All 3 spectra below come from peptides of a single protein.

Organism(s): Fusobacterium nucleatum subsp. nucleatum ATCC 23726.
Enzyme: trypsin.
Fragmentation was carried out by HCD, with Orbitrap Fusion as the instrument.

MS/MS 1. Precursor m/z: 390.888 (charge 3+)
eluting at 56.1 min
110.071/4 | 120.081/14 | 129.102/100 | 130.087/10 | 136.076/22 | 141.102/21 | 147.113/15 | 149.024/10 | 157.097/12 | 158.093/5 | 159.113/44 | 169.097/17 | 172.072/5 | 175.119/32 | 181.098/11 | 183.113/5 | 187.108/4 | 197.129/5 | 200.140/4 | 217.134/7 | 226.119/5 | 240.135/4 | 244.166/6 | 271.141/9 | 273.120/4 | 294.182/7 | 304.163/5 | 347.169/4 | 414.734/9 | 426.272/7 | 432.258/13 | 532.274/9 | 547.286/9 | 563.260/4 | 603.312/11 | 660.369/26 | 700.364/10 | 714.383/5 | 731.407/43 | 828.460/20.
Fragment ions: a_2+ at 129.10; int. VS-CO at 159.11; y_6+ at 731.41; y_5+ at 660.37; int. PA-CO at 141.10; y_7+ at 828.46; int. PA at 169.10; y_1+ at 147.11; y_3+ at 432.26; b_2+ at 157.10; y_1-NH3+ at 130.09; y_4+ at 547.29; y_7++ at 414.73; b_3-H2O+ at 226.12; y_6-NH3+ at 714.38; int. VP at 197.13; int. VS at 187.11
What it could be:
#1 GVSVPALDREK: 99%

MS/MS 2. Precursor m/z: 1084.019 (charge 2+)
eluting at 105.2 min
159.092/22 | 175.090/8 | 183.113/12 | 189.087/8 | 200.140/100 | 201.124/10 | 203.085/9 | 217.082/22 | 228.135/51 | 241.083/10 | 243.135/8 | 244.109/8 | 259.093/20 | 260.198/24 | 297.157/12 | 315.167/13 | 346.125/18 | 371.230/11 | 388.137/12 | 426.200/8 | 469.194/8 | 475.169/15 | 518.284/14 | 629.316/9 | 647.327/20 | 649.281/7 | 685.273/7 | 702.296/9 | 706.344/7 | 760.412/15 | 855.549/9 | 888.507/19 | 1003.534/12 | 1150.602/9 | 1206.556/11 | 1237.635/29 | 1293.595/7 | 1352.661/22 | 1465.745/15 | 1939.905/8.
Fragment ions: a_2+ at 200.14; b_2+ at 228.14; y_10+ at 1237.64; y_2+ at 260.20; int. SE at 217.08; y_11+ at 1352.66; int. EE at 259.09; y_5+ at 647.33; y_7+ at 888.51; int. SEE at 346.13; y_6+ at 760.41; y_12+ at 1465.75; int. SEEE at 475.17; y_4+ at 518.28; b_3+ at 315.17; int. IS-H2O at 183.11; b_3-H2O+ at 297.16; y_8+ at 1003.53; int. EEE at 388.14; y_3-H2O+ at 371.23; int. IS at 201.12; int. EE-H2O at 241.08; y_5-H2O+ at 629.32; b_6+ at 702.30; y_9+ at 1150.60; b_4-H2O+ at 426.20; int. SE-CO at 189.09; y_16+ at 1939.91; int. EL at 243.14; b_6-NH3+ at 685.27
What it could be:
#1 NISEEELDSFDKIEEEIK: 99%

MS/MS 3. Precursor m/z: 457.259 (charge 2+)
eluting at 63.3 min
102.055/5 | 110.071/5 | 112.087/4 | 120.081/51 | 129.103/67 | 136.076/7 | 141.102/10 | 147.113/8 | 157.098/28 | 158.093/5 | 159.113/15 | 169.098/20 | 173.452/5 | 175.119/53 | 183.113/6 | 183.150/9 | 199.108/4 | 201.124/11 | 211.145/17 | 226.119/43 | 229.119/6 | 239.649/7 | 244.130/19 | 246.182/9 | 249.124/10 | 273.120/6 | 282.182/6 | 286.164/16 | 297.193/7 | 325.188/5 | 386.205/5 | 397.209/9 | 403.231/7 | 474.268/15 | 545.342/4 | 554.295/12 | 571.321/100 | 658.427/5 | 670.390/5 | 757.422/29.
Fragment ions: y_5+ at 571.32; a_2+ at 129.10; y_1+ at 175.12; b_3-H2O+ at 226.12; y_7+ at 757.42; b_2+ at 157.10; int. PA at 169.10; b_3+ at 244.13; y_5++ at 286.16; y_4+ at 474.27; y_5-NH3+ at 554.30; int. LD-CO at 201.12; int. PA-CO at 141.10; int. PALD at 397.21; y_3+ at 403.23; y_2-NH3+ at 273.12; int. PAL at 282.18; int. LD at 229.12; y_6+ at 670.39; y_3-NH3+ at 386.21; b_4-H2O+ at 325.19; y_1-NH3+ at 158.09; R-NH3 immonium at 112.09
What it could be:
#1 GVSVPALDR: 99%

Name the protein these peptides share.
V-type ATP synthase alpha chain (ntpA, D5RFM7).

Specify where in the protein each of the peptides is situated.
GVSVPALDR (105-113), GVSVPALDREK (105-115), NISEEELDSFDKIEEEIK (557-574).

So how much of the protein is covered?
29 of 589 residues (5%).